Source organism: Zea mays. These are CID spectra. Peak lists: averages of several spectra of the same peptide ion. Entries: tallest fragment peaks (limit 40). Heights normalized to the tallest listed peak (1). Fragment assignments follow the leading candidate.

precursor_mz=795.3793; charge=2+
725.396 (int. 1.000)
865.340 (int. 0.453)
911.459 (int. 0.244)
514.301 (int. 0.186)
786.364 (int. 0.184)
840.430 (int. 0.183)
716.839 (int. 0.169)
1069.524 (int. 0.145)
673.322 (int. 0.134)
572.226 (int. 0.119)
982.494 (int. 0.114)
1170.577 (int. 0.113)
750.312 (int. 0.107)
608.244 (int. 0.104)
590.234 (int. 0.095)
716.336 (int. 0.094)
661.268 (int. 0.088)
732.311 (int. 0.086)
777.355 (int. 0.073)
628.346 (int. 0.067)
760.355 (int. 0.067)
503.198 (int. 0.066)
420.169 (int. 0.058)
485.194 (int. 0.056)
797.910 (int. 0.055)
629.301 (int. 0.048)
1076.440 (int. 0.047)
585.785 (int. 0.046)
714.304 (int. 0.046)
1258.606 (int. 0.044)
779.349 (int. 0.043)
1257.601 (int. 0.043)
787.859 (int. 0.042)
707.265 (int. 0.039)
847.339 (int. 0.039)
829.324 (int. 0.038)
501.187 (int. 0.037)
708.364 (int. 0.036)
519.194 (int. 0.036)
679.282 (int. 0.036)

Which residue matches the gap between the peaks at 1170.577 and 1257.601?
Spacing 87.024 -> serine (S), residue mass 87.032.

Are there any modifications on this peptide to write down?
No, there is none to report.

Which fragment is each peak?
420.169 b5 | 503.198 b6-H2O | 514.301 y4 | 585.785 y11²⁺ | 590.234 b7-H2O | 608.244 b7 | 628.346 y5 | 629.301 y12²⁺ | 661.268 b8-H2O | 679.282 b8 | 708.364 y6-NH3 | 716.336 y14²⁺ | 725.396 y6 | 732.311 b9-H2O | 750.312 b9 | 786.364 p-H2O²⁺ | 840.430 y7 | 847.339 b10-H2O | 865.340 b10 | 911.459 y8 | 982.494 y9 | 1069.524 y10 | 1076.440 b12 | 1170.577 y11 | 1257.601 y12 | 1258.606 y12 isotope

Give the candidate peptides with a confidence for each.
ASSSSTSAADPNPNKR
Estimated confidence: 99%

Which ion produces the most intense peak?
The ion observed at m/z 725.396 is y6. It represents the last 6 residues (PNPNKR), charge 1+.

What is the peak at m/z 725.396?
At m/z 725.396 the ion is y6, which denotes the last 6 residues (PNPNKR), charge 1+.

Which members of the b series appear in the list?
b5, b7, b8, b9, b10 and b12.

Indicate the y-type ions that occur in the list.
y4, y5, y6, y7, y8, y9, y10, y11, y12 and y14.